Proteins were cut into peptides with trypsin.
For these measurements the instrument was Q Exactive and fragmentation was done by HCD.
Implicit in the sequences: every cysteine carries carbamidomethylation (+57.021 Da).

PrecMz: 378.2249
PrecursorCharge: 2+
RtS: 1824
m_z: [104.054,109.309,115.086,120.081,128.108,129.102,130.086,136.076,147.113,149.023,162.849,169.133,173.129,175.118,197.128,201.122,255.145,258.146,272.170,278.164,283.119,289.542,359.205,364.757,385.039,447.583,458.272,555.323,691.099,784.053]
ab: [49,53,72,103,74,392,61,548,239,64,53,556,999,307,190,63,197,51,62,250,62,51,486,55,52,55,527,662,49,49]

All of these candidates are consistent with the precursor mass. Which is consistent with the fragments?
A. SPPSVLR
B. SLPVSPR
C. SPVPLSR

Candidate B. The number of matched b and y ions is 1 for A, 7 for B and 1 for C.

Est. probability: 0.99
Fragment assignments:
175.118,y1
272.170,y2
359.205,y3
458.272,y4
555.323,y5
278.164,y5^2+
201.122,b2
255.145,y2-17
173.129,a2
169.133,int. PV-28
197.128,int. PV